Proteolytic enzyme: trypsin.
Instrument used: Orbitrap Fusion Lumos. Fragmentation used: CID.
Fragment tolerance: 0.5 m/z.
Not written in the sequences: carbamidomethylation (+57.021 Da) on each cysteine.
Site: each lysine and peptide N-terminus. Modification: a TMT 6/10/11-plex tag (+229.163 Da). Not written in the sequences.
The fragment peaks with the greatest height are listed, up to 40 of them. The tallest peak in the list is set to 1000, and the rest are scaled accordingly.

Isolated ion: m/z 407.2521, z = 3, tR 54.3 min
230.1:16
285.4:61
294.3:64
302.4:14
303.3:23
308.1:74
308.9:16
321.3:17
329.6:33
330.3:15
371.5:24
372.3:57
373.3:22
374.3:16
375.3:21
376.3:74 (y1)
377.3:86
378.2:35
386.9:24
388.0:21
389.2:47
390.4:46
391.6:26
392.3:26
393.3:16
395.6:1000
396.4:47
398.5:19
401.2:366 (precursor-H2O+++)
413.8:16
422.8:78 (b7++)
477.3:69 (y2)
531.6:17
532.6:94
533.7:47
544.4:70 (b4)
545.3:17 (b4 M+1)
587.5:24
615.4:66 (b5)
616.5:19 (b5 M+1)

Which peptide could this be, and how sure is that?
#1 VGSAAQTK	confident, 99%

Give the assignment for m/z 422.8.
Peak m/z 422.8 -> b7++: the first 7 residues (VGSAAQT), charge 2+.

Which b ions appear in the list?
b4, b5 and b7.